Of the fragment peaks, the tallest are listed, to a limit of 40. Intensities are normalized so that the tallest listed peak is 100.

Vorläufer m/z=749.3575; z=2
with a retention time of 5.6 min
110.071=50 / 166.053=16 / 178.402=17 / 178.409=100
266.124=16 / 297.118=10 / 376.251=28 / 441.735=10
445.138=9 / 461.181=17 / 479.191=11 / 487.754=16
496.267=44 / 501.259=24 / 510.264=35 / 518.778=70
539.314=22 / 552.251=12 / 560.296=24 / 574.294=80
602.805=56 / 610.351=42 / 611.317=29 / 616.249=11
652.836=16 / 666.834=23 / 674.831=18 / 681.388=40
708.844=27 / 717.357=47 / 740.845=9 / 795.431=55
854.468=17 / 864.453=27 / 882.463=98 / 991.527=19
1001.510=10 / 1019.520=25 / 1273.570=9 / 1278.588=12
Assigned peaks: {"166.053": "y1", "479.191": "y4", "616.249": "y5", "376.251": "b1", "539.314": "b2", "610.351": "b3", "681.388": "b4", "795.431": "b5", "882.463": "b6", "1019.520": "b7", "510.264": "b7^2", "574.294": "b8^2", "602.805": "b9^2", "666.834": "b10^2", "461.181": "y4-H2O", "552.251": "y5-CH4SO", "864.453": "b6-H2O", "1001.510": "b7-H2O", "501.259": "b7-H2O^2", "854.468": "a6", "991.527": "a7", "717.357": "prec-CH4SO^2", "740.845": "prec-NH3^2", "266.124": "int(HQ)", "110.071": "imm(H)"}
Assignment: (+304.21)-AYAANSHQGQM(+15.99)
Confidence: 99%
Other possibilities: none close
Mods: a TMTpro tag on the N-terminus and oxidation on M11
Formula: C56[13C]7H97N17[15N]2O21S
Mass error: +0.1 ppm
Explained intensity: 66%
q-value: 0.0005
Protein match: Dipeptidyl peptidase 3 (DPP3, Q9NY33)
Location: 267-277
Organism: Homo sapiens
Observed mass: 1496.700 Da
Specificity: one end was not made by the enzyme

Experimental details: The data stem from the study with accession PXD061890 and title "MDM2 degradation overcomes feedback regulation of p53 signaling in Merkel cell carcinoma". In terms of species, the sample is from Homo sapiens. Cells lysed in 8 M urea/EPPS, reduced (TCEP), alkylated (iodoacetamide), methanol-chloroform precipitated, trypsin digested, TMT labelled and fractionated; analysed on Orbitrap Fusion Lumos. Proteolytic enzyme: trypsin. Run on Orbitrap Fusion Lumos, fragmented with HCD.